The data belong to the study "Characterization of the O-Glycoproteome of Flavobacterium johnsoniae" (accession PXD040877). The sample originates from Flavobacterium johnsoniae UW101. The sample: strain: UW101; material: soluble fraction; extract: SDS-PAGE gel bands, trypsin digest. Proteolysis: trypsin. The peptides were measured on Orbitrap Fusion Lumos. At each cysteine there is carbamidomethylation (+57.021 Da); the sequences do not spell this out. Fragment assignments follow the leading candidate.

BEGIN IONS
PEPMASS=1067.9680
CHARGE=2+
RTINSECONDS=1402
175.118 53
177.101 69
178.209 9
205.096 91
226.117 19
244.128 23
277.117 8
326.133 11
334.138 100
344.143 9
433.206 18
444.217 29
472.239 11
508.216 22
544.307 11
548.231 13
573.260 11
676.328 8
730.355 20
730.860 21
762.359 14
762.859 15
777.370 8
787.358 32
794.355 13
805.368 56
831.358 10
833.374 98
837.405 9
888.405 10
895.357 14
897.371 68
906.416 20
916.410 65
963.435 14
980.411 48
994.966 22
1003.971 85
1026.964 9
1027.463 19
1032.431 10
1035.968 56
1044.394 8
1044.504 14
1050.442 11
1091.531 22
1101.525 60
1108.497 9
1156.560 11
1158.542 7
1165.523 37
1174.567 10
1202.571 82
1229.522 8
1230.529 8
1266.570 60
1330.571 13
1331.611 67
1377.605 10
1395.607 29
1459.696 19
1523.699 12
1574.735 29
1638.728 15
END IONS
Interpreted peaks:
175.12 y1
177.10 a2
205.10 b2
326.13 internal EVD-H2O
334.14 b3
344.14 internal EVD
433.21 b4
444.22 y4-CH4SO
472.24 internal EVDK
508.22 y4
548.23 b5
573.26 y5-CH4SO
676.33 b6
762.36 y13-CH4SO++
762.86 y13-CH4SO++ isotope
777.37 a7
787.36 b7-H2O
794.36 y13++
805.37 b7
833.37 y7-CH4SO
888.41 b8-H2O
897.37 y7
906.42 b8
963.44 b9
980.41 y8-CH4SO
1035.97 p-CH4SO++
1091.53 b10
1108.50 y9-CH4SO
1165.52 y10-CH4SO
1174.57 b11-CH4SO
1229.52 y10
1230.53 y10 isotope
1266.57 y11-CH4SO
1330.57 y11
1395.61 y12-CH4SO
1523.70 y13-CH4SO
1638.73 y14-CH4SO
Proposed sequence: GFEVDKETGKM(ox)PYEAM(ox)DR (confidence 99%)
Calculated monoisotopic mass: 2133.9347 Da | Mass error: -6.2 ppm | Intensity explained: 62% | Cleavages seen: 12 of 17 | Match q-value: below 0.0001 | Protein match: GldM (gldM, A5FIT0) | Protein's organism: Flavobacterium johnsoniae | Neutral mass: 2133.921 Da | Order taken from the database: G1-F2, P12-E14, A15-D17